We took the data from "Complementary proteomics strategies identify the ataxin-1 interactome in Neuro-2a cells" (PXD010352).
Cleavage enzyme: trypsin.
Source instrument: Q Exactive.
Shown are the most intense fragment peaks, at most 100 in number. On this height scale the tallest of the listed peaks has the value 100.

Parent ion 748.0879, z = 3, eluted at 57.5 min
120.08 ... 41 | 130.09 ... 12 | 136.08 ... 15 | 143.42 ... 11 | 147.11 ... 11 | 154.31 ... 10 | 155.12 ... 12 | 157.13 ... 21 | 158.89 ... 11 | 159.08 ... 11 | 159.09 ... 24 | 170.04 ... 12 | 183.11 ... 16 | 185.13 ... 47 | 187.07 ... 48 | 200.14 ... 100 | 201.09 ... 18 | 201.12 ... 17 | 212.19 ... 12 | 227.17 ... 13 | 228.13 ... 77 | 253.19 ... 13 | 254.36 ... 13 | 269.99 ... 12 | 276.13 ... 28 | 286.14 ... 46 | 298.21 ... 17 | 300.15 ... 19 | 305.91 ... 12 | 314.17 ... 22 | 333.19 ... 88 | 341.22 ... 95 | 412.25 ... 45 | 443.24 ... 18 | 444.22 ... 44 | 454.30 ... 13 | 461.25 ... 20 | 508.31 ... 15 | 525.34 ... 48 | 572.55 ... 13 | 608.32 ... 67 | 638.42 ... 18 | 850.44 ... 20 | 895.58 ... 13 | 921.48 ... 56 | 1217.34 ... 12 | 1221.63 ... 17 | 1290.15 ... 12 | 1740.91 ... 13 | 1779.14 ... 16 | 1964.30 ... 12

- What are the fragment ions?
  {"F immonium": 120.08, "y1-NH3": 130.09, "y1": 147.11, "int. LA-CO": 157.13, "int. GE-CO": 159.08, "W immonium": 159.09, "int. LA": 185.13, "int. GE": 187.07, "a2": 200.14, "int. AE": 201.09, "int. LL": 227.17, "b2": 228.13, "int. FQ": 276.13, "int. VGE": 286.14, "int. LLA": 298.21, "int. GEL": 300.15, "int. ELA": 314.17, "y2": 333.19, "b3": 341.22, "y3-H2O": 443.24, "y3-NH3": 444.22, "b4": 454.30, "y3": 461.25, "b5-NH3": 508.31, "b5": 525.34, "y4": 608.32, "b6": 638.42, "y6": 850.44, "y7": 921.48}

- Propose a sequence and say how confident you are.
  NLLLALVGEVGELAELFQWK
Certainty: confident
Other contenders: none close

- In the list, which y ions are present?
  y1, y2, y3, y4, y6 and y7.

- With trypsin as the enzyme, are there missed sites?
  Missed sites: 0.

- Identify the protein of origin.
  dCTP pyrophosphatase 1 (Dctpp1, Q9QY93), residues 55 to 74.